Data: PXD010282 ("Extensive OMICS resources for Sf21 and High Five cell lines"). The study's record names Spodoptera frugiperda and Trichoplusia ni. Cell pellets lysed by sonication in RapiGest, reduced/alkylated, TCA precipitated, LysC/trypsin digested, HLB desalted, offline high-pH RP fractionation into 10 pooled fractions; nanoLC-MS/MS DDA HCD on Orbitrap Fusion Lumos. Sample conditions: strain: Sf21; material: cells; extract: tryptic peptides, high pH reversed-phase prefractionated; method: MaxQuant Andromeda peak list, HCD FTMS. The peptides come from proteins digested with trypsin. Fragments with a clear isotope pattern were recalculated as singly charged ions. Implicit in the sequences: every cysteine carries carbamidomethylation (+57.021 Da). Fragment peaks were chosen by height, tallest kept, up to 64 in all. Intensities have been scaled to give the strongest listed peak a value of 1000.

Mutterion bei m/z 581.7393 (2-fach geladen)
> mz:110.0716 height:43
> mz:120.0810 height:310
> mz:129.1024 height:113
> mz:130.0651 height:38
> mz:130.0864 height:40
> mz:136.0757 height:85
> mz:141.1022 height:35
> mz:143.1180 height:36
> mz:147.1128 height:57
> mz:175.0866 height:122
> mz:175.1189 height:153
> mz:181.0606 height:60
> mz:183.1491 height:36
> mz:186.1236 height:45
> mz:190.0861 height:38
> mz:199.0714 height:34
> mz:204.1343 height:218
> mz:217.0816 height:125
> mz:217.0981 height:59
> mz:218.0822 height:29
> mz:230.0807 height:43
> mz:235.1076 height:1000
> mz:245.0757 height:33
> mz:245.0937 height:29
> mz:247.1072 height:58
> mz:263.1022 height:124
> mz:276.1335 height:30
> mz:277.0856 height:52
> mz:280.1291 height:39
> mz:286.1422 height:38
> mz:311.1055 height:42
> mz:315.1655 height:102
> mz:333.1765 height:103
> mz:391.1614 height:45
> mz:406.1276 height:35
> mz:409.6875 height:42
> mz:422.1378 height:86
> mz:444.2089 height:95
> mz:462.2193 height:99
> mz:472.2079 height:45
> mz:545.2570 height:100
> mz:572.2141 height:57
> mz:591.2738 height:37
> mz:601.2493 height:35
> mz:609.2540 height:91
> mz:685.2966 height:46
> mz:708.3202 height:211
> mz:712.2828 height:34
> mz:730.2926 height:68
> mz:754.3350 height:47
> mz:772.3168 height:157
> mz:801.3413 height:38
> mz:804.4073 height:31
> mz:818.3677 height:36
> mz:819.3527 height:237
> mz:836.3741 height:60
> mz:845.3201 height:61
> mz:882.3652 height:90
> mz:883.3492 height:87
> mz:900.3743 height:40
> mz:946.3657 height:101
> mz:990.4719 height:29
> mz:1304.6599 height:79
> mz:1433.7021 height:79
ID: DFQYM(ox)EEGK [high]
Bond coverage: 7 of 8; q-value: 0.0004; Precursor neutral mass: 1161.464 Da
Peak annotations:
> mz:110.0716 height:43 annotation:unassigned
> mz:120.0810 height:310 annotation:F immonium
> mz:129.1024 height:113 annotation:y1-H2O
> mz:130.0651 height:38 annotation:unassigned
> mz:130.0864 height:40 annotation:y1-NH3
> mz:136.0757 height:85 annotation:Y immonium
> mz:141.1022 height:35 annotation:unassigned
> mz:143.1180 height:36 annotation:unassigned
> mz:147.1128 height:57 annotation:y1
> mz:175.0866 height:122 annotation:unassigned
> mz:175.1189 height:153 annotation:unassigned
> mz:181.0606 height:60 annotation:unassigned
> mz:183.1491 height:36 annotation:unassigned
> mz:186.1236 height:45 annotation:y2-H2O
> mz:190.0861 height:38 annotation:unassigned
> mz:199.0714 height:34 annotation:unassigned
> mz:204.1343 height:218 annotation:y2
> mz:217.0816 height:125 annotation:unassigned
> mz:217.0981 height:59 annotation:unassigned
> mz:218.0822 height:29 annotation:unassigned
> mz:230.0807 height:43 annotation:unassigned
> mz:235.1076 height:1000 annotation:a2
> mz:245.0757 height:33 annotation:unassigned
> mz:245.0937 height:29 annotation:b2-H2O
> mz:247.1072 height:58 annotation:unassigned
> mz:263.1022 height:124 annotation:b2
> mz:276.1335 height:30 annotation:FQ internal
> mz:277.0856 height:52 annotation:M(ox)E internal
> mz:280.1291 height:39 annotation:unassigned
> mz:286.1422 height:38 annotation:unassigned
> mz:311.1055 height:42 annotation:YM(ox) internal
> mz:315.1655 height:102 annotation:y3-H2O
> mz:333.1765 height:103 annotation:y3
> mz:391.1614 height:45 annotation:b3
> mz:406.1276 height:35 annotation:M(ox)EE internal
> mz:409.6875 height:42 annotation:unassigned
> mz:422.1378 height:86 annotation:unassigned
> mz:444.2089 height:95 annotation:y4-H2O
> mz:462.2193 height:99 annotation:y4
> mz:472.2079 height:45 annotation:unassigned
> mz:545.2570 height:100 annotation:y5-CH4SO
> mz:572.2141 height:57 annotation:unassigned
> mz:591.2738 height:37 annotation:unassigned
> mz:601.2493 height:35 annotation:unassigned
> mz:609.2540 height:91 annotation:y5
> mz:685.2966 height:46 annotation:unassigned
> mz:708.3202 height:211 annotation:y6-CH4SO
> mz:712.2828 height:34 annotation:unassigned
> mz:730.2926 height:68 annotation:unassigned
> mz:754.3350 height:47 annotation:unassigned
> mz:772.3168 height:157 annotation:y6
> mz:801.3413 height:38 annotation:unassigned
> mz:804.4073 height:31 annotation:unassigned
> mz:818.3677 height:36 annotation:unassigned
> mz:819.3527 height:237 annotation:unassigned
> mz:836.3741 height:60 annotation:y7-CH4SO
> mz:845.3201 height:61 annotation:unassigned
> mz:882.3652 height:90 annotation:y7-H2O
> mz:883.3492 height:87 annotation:y7-NH3
> mz:900.3743 height:40 annotation:y7
> mz:946.3657 height:101 annotation:unassigned
> mz:990.4719 height:29 annotation:unassigned
> mz:1304.6599 height:79 annotation:unassigned
> mz:1433.7021 height:79 annotation:unassigned